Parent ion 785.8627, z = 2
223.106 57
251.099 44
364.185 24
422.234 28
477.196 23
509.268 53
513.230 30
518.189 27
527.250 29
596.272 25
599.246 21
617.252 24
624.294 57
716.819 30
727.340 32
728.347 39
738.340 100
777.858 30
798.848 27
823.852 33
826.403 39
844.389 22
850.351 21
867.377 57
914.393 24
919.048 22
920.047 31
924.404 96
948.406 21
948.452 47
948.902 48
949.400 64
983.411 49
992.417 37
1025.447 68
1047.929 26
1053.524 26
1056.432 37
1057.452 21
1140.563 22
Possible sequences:
1. PSDMSVQVC[+57.0215]GYISK: 90%
Mods: carbamidomethylation on C9
Elemental formula: C66H107N17O23S2
Theoretical neutral mass: 1569.7167 Da
Error: -3.7 ppm
Share of listed intensity explained: 14%
Species: Homo sapiens
Measured neutral mass: 1569.711 Da
Residues whose order the peaks leave open: P1-M4, C9-K14
Interpreted peaks:
y6: 727.340
y7 +V: 826.403
y9 +VQ: 1053.524
y10 +S: 1140.563
b5: 518.189
b6 +V: 617.252
b8 +QV: 844.389
b6-H2O: 599.246

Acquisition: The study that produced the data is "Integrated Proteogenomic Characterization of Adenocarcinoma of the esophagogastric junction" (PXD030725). Source species: Homo sapiens. Sample details: material: esophagogastric junction tissue. Digest: trypsin. The peptides were measured on autoflex.